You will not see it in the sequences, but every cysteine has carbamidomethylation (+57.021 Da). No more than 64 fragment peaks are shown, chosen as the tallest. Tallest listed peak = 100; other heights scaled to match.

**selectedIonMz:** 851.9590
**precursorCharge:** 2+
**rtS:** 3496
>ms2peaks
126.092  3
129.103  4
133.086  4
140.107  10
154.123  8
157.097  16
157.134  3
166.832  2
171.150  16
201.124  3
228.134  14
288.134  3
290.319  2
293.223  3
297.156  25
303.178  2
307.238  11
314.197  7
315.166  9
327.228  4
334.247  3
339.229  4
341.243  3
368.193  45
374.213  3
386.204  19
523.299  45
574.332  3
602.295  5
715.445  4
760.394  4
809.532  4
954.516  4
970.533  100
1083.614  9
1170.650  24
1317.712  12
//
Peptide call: (+43.01)-LASAFSLPIGESLAQR
Match probability: 0.90
Not ruled out: none close
Modified residues: carbamylation on the N-terminus
Mass error: -0.9 ppm
Cleavages seen: 11 of 15
Protein match: Small ribosomal subunit protein mS39 (Ptcd3, Q14C51)
Protein positions: 633-648
Species: Mus musculus
Assignments: 129.10 is a1; 157.10 is b1; 201.12 is internal SL; 228.13 is b2; 297.16 is b3-H2O; 303.18 is y2; 315.17 is b3; 368.19 is b4-H2O; 374.21 is y3; 386.20 is b4; 574.33 is y5; 602.30 is b6-H2O; 760.39 is y7; 970.53 is y9; 1083.61 is y10; 1170.65 is y11; 1317.71 is y12

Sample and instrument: Species of origin: Mus musculus. Conditions of this sample: strain: NIH3T3; material: cell lysate; extract: biotinylated 20(S)-hydroxycholesterol probe pulldown. Proteins were cut into peptides with trypsin. The spectra were recorded with HCD fragmentation.